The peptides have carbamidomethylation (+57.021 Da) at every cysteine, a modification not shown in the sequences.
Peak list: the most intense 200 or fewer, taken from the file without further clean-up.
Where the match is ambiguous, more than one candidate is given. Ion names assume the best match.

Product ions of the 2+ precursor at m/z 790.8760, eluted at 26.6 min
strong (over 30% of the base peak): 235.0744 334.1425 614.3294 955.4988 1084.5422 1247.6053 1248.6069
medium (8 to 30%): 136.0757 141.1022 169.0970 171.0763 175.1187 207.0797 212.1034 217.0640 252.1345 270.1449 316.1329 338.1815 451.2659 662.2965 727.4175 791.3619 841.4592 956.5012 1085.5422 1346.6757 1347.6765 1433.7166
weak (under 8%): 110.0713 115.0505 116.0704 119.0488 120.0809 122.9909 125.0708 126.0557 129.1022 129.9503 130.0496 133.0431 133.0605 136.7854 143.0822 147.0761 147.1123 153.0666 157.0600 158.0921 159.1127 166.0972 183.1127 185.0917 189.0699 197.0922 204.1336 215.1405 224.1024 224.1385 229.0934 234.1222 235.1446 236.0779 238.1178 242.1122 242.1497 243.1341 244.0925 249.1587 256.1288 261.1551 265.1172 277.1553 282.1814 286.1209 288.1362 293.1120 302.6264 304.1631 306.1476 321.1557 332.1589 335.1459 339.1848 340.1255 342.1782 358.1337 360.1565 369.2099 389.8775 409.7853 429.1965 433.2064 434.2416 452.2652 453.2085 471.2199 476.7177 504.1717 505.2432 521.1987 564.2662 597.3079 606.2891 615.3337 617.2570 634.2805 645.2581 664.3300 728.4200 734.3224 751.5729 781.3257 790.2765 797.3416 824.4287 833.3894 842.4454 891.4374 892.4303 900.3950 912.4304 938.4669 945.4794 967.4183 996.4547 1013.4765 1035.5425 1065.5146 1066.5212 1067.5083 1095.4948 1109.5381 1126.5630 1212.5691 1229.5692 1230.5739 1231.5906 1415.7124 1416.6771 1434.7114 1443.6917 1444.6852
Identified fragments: immonium Y at 136.08; y1-NH3 at 158.09; b2-CH4SO at 171.08; y1 at 175.12; a2 at 207.08; b2-H2O at 217.06; int NN at 229.09; b2 at 235.07; b2 iso1 at 236.08; int EN at 244.09; int IY-CO at 249.16; int YE-CO at 265.12; b3-CH4SO at 270.14; int IY at 277.16; int YE at 293.11; a3 at 306.15; b3-H2O at 316.13; y2-NH3 at 321.16; b3 at 334.14; b3 iso1 at 335.15; y2 at 338.18; y2 iso1 at 339.18; int ENN-H2O at 340.13; int NNI at 342.18; int ENN at 358.13; b4-CH4SO at 433.21; y3-NH3 at 434.24; y3 at 451.27; y3 iso1 at 452.27; int ENNI at 471.22; int NNIY at 505.24; int YENN at 521.20; y4-NH3 at 597.31; y4 at 614.33; y4 iso1 at 615.33; y5 at 727.42; y5 iso1 at 728.42; y6-NH3 at 824.43; y6 at 841.46; y7-NH3 at 938.47; y7 at 955.50; y7 iso1 at 956.50; b8 at 967.42; y8-H2O at 1066.52; y8-NH3 at 1067.51; y8 at 1084.54; y8 iso1 at 1085.54; y9-NH3 at 1230.57; y9 at 1247.61; y9 iso1 at 1248.61; y10 at 1346.68; y10 iso1 at 1347.68; y11-NH3 at 1416.68; y11 at 1433.72; y11 iso1 at 1434.71
Assignment: M[+15.9949]SVYENNIYIYR, very high, 99%
Error: +2.1 ppm
Explained intensity: 71%
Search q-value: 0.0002

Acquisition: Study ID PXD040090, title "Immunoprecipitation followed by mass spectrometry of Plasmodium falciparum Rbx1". The sample under study is from Plasmodium falciparum 3D7. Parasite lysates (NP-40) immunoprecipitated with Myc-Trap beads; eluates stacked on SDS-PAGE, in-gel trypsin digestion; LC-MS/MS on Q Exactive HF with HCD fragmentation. The sample: genotype: episomal PfRbx1-myc expression; treatment: Myc-Trap immunoprecipitation; extract: anti-Myc immunoprecipitate eluate. Peptides were generated by digestion with trypsin. Fragmentation was carried out by HCD, with Q Exactive HF as the instrument.